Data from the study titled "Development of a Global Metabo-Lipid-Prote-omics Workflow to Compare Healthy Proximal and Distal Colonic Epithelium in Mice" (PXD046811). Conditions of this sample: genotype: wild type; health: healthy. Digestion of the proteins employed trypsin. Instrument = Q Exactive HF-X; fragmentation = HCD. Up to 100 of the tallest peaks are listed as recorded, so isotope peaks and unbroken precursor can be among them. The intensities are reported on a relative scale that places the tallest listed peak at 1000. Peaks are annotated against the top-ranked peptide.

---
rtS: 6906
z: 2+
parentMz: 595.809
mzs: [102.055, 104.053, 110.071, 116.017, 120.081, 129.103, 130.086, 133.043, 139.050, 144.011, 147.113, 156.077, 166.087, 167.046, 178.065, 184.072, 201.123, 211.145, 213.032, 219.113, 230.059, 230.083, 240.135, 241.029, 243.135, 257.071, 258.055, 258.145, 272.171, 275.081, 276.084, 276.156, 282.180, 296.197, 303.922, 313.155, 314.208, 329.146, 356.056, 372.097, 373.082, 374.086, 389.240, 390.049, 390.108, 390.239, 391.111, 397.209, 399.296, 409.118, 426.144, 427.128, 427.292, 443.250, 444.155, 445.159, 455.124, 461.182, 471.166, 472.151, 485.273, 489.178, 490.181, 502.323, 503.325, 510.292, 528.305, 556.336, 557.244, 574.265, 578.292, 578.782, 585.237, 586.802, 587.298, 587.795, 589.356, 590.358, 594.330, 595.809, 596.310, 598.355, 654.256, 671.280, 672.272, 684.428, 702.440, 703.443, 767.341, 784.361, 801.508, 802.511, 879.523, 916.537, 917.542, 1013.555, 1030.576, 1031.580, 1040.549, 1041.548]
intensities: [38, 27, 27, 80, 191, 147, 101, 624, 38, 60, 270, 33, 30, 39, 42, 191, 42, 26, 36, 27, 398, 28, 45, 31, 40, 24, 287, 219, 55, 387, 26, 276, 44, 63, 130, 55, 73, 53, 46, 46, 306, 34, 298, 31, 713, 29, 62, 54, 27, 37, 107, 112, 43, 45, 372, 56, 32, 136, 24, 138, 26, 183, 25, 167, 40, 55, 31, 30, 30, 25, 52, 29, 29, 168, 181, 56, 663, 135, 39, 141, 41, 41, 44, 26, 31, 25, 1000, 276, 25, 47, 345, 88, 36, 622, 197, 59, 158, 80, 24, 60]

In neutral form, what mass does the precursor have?
(m/z − 1.00728) × 2 = 1189.603 Da.

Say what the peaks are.
147.113 y_1+ +K; 276.156 y_2+ +E; 389.240 y_3+ +L; 502.323 y_4+ +L; 589.356 y_5+ +S; 702.440 y_6+ +L; 801.508 y_7+ +V; 916.537 y_8+ +D; 1030.576 y_9+ +N; 275.081 b_2+ +C[Carbamidomethyl]N; 390.108 b_3+ +D; 489.178 b_4+ +V; 129.103 y_1-H2O+; 130.086 y_1-NH3+; 258.145 y_2-H2O+; 684.428 y_6-H2O+; 1013.555 y_9-NH3+; 257.071 b_2-H2O+; 258.055 b_2-NH3+; 372.097 b_3-H2O+; 373.082 b_3-NH3+; 471.166 b_4-H2O+; 472.151 b_4-NH3+; 585.237 b_5-NH3+; 671.280 b_6-H2O+; 672.272 b_6-NH3+; 784.361 b_7-H2O+; 133.043 a_1+; 461.182 a_4+; 586.802 prec-H2O++; 587.298 prec-NH3++; 595.809 prec++; 201.123 LS internal; 243.135 LE internal; 296.197 LSL-H2O internal; 314.208 LSL internal; 329.146 NDV internal; 427.292 LSLL internal; 443.250 SLLE internal; 102.055 E immonium; 276.084 b_2+ 13C; 374.086 b_3-NH3+ 13C; 391.111 b_3+ 13C; 490.181 b_4+ 13C; 503.325 y_4+ 13C; 587.795 prec-NH3++ 13C; 590.358 y_5+ 13C; 596.310 prec++ 13C; 703.443 y_6+ 13C; 802.511 y_7+ 13C; 917.542 y_8+ 13C; 1031.580 y_9+ 13C

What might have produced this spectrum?
C[Carbamidomethyl]NDVLSLLEK
Probability: 0.99

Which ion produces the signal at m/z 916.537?
The peak at m/z 916.537 belongs to y_8+, i.e. the last 8 residues (DVLSLLEK), charge 1+.